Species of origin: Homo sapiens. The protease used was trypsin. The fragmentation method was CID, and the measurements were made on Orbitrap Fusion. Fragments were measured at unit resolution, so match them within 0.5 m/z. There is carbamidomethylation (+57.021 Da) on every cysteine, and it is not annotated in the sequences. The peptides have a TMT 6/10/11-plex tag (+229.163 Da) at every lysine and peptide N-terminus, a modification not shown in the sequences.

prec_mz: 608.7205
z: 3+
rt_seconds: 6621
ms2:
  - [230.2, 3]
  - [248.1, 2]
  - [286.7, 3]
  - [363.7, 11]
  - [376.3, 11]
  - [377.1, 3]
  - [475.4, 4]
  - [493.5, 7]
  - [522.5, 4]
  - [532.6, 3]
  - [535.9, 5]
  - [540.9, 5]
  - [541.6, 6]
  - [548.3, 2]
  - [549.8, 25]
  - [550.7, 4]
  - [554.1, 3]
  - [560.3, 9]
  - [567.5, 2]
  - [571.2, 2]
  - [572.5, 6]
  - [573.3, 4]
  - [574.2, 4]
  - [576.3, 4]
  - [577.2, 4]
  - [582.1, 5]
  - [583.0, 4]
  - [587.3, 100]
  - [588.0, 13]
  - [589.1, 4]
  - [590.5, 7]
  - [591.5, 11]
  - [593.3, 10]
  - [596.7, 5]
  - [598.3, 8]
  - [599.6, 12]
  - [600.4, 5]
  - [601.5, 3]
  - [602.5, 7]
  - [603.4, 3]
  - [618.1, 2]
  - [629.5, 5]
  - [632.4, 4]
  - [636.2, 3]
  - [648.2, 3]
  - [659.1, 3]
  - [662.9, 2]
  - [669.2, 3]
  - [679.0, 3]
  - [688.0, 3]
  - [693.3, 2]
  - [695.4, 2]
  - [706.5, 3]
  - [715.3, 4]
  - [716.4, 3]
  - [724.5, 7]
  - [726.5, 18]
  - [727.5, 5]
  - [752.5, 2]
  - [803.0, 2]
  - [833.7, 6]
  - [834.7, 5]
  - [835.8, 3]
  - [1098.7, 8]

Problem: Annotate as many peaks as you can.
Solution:
363.7: y5^2+
376.3: y1
377.1: y1 M+1
475.4: y2
549.8: b9^2+
572.5: y3
598.3: b10^2+
629.5: y4
726.5: y5
727.5: y5 M+1
1098.7: b9

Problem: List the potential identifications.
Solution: RTGLGLASLPGPVK - 99%

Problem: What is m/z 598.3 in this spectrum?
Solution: That's b10^2+ at m/z 598.3, in other words the first 10 residues (RTGLGLASLP), charge 2+.

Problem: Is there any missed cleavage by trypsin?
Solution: The sequence shows 1: after R1.